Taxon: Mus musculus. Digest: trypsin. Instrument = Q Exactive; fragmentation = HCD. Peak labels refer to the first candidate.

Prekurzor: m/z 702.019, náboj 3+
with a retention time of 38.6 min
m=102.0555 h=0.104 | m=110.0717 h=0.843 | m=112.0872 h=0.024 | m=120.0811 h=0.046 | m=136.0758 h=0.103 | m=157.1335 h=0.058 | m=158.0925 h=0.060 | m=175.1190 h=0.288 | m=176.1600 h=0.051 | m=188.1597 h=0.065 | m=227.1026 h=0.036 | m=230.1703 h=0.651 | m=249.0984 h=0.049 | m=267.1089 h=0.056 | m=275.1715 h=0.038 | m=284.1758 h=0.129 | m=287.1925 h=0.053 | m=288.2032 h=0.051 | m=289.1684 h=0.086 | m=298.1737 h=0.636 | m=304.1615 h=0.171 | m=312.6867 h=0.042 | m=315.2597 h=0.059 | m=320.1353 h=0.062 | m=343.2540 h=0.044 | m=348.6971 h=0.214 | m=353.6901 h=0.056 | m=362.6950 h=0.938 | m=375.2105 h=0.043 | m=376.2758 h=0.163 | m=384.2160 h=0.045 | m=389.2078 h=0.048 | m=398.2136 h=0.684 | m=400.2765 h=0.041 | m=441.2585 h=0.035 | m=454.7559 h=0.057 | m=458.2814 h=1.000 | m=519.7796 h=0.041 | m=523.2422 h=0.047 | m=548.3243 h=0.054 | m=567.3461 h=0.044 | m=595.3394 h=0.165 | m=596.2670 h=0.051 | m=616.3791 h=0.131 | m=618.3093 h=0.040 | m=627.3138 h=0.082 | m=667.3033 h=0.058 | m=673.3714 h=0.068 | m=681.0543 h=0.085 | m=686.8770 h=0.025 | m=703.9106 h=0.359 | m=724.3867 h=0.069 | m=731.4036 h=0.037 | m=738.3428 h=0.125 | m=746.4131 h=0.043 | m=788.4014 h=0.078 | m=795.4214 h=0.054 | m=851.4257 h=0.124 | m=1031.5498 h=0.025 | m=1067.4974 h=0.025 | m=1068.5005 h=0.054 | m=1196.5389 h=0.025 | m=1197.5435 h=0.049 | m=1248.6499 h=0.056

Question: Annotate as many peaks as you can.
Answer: 175.1190 [y1 +R], 304.1615 [y2 +E], 596.2670 [y4 +YE], 667.3033 [y5 +A], 738.3428 [y6 +A], 851.4257 [y7 +I], 1067.4974 [y9 +TD], 1196.5389 [y10 +E], 458.2814 [b1 +(tmt)-K(succ)], 595.3394 [b2 +H], 298.1737 [b2^2], 724.3867 [b3 +E], 362.6950 [b3^2], 795.4214 [b4 +A], 398.2136 [b4^2], 454.7559 [b5^2 +I], 627.3138 [b8^2 +ETD], 158.0925 [y1-NH3], 289.1684 [b2-H2O^2], 353.6901 [b3-H2O^2], 389.2078 [b4-H2O^2], 618.3093 [b8-H2O^2], 567.3461 [a2], 249.0984 [int HE-H2O], 267.1089 [int HE], 102.0555 [immonium E], 110.0717 [immonium H], 112.0872 [immonium R-NH3], 136.0758 [immonium Y], 230.1703 [whole tag]

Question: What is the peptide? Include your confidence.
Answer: (tmt)-K(succ)HEAIETDIAAYEER, 0.90